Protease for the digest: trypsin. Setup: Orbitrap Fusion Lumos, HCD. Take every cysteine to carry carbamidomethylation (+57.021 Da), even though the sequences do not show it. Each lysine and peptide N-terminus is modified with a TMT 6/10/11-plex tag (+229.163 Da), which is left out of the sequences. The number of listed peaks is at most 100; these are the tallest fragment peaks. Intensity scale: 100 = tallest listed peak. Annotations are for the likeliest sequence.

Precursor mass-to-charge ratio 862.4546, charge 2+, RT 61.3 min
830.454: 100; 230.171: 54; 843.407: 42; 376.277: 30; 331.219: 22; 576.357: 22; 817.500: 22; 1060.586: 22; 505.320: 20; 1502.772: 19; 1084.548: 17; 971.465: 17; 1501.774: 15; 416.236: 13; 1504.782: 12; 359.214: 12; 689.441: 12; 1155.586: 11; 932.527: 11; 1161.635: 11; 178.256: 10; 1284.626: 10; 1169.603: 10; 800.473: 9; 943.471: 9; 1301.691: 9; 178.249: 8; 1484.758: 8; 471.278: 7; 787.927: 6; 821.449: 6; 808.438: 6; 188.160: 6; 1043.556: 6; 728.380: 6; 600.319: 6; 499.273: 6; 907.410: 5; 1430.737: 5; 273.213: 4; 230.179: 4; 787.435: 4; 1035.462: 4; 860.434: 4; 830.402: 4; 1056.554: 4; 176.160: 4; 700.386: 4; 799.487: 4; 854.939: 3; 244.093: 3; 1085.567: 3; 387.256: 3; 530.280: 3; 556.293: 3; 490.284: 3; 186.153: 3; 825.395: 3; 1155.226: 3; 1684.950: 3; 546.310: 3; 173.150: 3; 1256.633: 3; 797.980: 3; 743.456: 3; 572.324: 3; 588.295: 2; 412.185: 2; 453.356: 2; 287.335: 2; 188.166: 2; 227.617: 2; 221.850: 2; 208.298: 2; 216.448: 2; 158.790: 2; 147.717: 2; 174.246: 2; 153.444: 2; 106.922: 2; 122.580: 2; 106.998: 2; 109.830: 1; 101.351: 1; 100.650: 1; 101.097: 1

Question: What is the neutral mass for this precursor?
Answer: Subtract 1.00728 from the m/z and multiply the result by 2: 1722.895 Da.

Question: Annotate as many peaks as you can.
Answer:
y1: 376.277
y2: 505.320
y3: 576.357
y4: 689.441
y5: 817.500
y6: 932.527
y7: 1060.586
y8: 1161.635
b1: 359.214
b2: 416.236
b6: 907.410
b7: 1035.462
y5-H2O: 799.487
y5-NH3: 800.473
y7-NH3: 1043.556
y10-CH4SO: 1301.691
b3-CH4SO: 499.273
b4-CH4SO: 600.319
b5-CH4SO: 728.380
b6-CH4SO: 843.407
b7-CH4SO: 971.465
b8-CH4SO: 1084.548
b9-CH4SO: 1155.586
b10-CH4SO: 1284.626
a1: 331.219
precursor-CH4SO²⁺: 830.454
whole tag: 230.171

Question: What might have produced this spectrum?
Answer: EGM[Oxidation]TQDQLAEK
Estimated probability: 99%

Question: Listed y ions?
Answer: y1, y2, y3, y4, y5, y6, y7 and y8.

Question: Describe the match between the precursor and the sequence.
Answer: Computed m/z 862.4505, giving +4.8 ppm error.

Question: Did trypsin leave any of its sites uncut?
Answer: None.